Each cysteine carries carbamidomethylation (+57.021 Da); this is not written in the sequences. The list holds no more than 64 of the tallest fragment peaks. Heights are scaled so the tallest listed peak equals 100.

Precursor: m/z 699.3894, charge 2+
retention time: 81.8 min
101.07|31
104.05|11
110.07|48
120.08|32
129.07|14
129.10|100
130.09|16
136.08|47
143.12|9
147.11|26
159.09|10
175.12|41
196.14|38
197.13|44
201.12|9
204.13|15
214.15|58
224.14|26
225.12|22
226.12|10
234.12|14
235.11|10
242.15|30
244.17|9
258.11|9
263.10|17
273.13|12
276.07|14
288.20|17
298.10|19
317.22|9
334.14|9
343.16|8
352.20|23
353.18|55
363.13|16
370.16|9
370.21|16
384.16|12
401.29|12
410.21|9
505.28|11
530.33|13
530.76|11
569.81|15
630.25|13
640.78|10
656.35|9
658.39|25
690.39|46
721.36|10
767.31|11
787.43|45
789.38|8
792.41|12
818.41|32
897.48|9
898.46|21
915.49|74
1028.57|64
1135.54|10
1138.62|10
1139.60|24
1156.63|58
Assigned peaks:
- y1 +R, 175.12
- y2 +I, 288.20
- y3 +I, 401.29
- y4 +E, 530.33
- y5 +Q, 658.39
- y6 +E, 787.43
- y7 +Q, 915.49
- y8 +L, 1028.57
- y9 +Q, 1156.63
- b2 +QI, 242.15
- b3 +Q, 370.21
- y7-H2O, 897.48
- y7-NH3, 898.46
- y9-H2O, 1138.62
- y9-NH3, 1139.60
- y9-H2O²⁺, 569.81
- b2-H2O, 224.14
- b2-NH3, 225.12
- b3-H2O, 352.20
- b3-NH3, 353.18
- a1, 101.07
- a2, 214.15
- precursor-H2O²⁺, 690.39
- int QE, 258.11
Interpretation: QIQLQEQEIIR
Estimated confidence: 0.99
Modified residues: none | Elemental formula: C60H104N18O20 | Precursor mass error: -2.3 ppm | Share of listed intensity explained: 50% | Backbone bonds with an ion: 9 of 10 | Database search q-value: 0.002 | Precursor neutral mass: 1396.764 Da | Termini: one end was not made by the enzyme | Order taken from the database: Q1-I2

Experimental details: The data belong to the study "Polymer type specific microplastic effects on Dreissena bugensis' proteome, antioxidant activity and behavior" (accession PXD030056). Sample organism: Dreissena rostriformis bugensis. Recorded for this sample: material: digestive gland. Peptides were produced with trypsin as the protease. The experiment used Q Exactive HF-X as its mass spectrometer.